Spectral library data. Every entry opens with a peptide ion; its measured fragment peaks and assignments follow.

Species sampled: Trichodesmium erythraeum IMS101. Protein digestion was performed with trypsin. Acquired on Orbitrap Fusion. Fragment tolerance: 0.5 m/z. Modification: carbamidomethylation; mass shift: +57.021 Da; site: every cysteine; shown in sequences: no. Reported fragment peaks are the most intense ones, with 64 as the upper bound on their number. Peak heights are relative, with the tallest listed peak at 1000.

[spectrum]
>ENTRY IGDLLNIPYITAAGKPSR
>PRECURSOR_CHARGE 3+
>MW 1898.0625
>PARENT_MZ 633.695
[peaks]
129.1=154
130.2=91
136.1=120 = Imm-Y
175.1=85 = y_1
183.1=86
200.2=189
201.1=121
228.1=219
229.2=106
233.1=190
234.1=144
247.1=94
261.1=271
286.1=454 = b_3
287.1=134
341.2=94
342.2=90
359.2=106 = y_3
371.2=225 = a_4
372.2=84
399.2=126 = b_4
400.2=105
475.3=96
484.3=85 = a_5
517.2=110
544.3=214 = y_5
545.3=100 = y_5 isotope
550.3=146
564.3=191
580.8=456
581.3=522 = y_11++
581.8=161
598.3=83
609.3=92 = b_6-NH3
615.3=155 = y_6
616.3=201
617.3=84
637.3=89 = y_12++
655.3=244
655.8=103
686.4=206 = y_7
687.3=167
693.3=373
693.6=448
702.9=322
703.3=140
729.6=97
735.4=87
753.1=114
758.7=261
759.0=570
768.5=182
782.4=124
787.5=592 = y_8
787.9=123
788.4=480
789.4=90
900.4=282 = y_9
901.5=198 = y_9 isotope
1063.6=176 = y_10
1064.6=157
1160.6=879 = y_11
1161.6=1000
1162.6=284
Est. probability: 99%

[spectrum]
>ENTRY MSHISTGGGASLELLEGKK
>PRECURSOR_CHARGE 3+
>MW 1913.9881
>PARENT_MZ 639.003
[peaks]
129.1=373 = y_1-H2O
130.2=244
136.1=366
147.0=223 = y_1
173.1=251
175.1=594
186.1=209
199.1=1000
200.2=366
201.1=639
227.1=676
244.2=207
276.2=219
304.2=287
320.1=205
332.2=286 = y_3
338.1=325 = b_3-H2O
356.1=624 = b_3
425.7=627
426.2=441
443.3=217 = y_4-H2O
451.2=613 = b_4-H2O
461.3=258 = y_4
469.2=270 = b_4
481.2=315
508.8=226 = y_9++
525.2=330
525.7=257
526.2=204
556.3=215 = b_5
566.2=415
574.3=606 = y_5
581.8=234
630.2=257 = y_13++
687.4=567 = y_6
688.4=366
713.3=849
714.3=615
715.3=258
750.2=230
773.4=322
798.4=234 = y_7-H2O
814.4=495
815.4=220
816.5=954 = y_7
817.5=386 = y_7 isotope
819.4=202
828.4=492 = b_9
850.3=883
851.4=803
852.3=228
859.3=221
899.4=304 = b_10
929.6=258 = y_8
968.4=270 = b_11-H2O
986.5=240 = b_11
999.5=381
1000.6=282
1016.6=383 = y_9
1017.5=239 = y_9 isotope
1049.4=823
1050.4=846
1051.5=365
1169.6=221
Est. probability: 99%